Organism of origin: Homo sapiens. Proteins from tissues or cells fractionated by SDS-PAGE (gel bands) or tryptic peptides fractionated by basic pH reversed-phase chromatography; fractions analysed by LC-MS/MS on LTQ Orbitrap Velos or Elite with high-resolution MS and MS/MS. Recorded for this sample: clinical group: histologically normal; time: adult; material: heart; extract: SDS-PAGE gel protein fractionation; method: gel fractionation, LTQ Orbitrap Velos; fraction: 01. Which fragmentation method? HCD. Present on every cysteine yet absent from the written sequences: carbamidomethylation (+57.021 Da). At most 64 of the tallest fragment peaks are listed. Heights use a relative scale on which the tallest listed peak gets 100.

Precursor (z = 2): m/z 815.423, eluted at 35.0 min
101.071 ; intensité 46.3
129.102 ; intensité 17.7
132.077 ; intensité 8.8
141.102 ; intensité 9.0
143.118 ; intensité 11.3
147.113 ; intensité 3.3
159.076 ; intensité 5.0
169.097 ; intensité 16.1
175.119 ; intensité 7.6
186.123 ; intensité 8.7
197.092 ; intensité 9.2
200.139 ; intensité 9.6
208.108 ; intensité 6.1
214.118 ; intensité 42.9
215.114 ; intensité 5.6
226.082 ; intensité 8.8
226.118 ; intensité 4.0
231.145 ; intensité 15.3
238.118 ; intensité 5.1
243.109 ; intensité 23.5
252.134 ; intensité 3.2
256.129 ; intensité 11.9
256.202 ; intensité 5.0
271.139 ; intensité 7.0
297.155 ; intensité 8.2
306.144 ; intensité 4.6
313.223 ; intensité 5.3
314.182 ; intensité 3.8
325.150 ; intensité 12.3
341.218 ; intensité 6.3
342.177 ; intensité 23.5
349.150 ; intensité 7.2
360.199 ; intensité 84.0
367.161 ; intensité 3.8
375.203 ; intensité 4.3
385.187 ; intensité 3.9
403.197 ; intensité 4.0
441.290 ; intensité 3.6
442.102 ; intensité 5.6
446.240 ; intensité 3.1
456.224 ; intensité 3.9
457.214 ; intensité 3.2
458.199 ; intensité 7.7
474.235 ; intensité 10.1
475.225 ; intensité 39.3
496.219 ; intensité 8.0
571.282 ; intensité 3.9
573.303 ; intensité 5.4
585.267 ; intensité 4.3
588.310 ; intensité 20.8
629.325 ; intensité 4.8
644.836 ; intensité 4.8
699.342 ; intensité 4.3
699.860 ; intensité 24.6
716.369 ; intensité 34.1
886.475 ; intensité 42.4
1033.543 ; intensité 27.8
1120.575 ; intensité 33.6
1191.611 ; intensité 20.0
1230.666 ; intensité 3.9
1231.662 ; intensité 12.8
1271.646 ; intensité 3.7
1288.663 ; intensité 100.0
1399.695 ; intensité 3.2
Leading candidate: VNQPASFAVQLN(deam)GARG - high
Intensity explained: 80%
Backbone bonds with an ion: 10 of 15
Source protein: Filamin-C (FLNC, Q14315)
Organism: Homo sapiens
Neutral mass: 1628.831 Da
Residues whose order the peaks leave open: V1-N2, A8-V9, G13-G16
Annotated peaks:
imm. Q 101.071
int(PA-CO) 141.102
int(AS) 159.076
int(PA) 169.097
a2 186.123
b2-NH3 197.092
b2 214.118
y2-NH3 215.114
int(QP) 226.118
int(PAS-H2O) 238.118
int(NQ) 243.109
int(PAS) 256.129
int(QPA) 297.155
int(ASF) 306.144
a3 314.182
b3-NH3 325.150
int(VQL) 341.218
b3 342.177
y4 360.199
int(PASF) 403.197
int(FAVQ) 446.240
y5-NH3 458.199
int(PASFA) 474.235
y5 475.225
y6-NH3 571.282
int(PASFAV) 573.303
y6 588.310
y13^2 644.836
y7-NH3 699.342
y14-H2O^2 699.860
y7 716.369
y9 886.475
y10 1033.543
y11 1120.575
y12 1191.611
y13-NH3 1271.646
y13 1288.663
y14-NH3 1399.695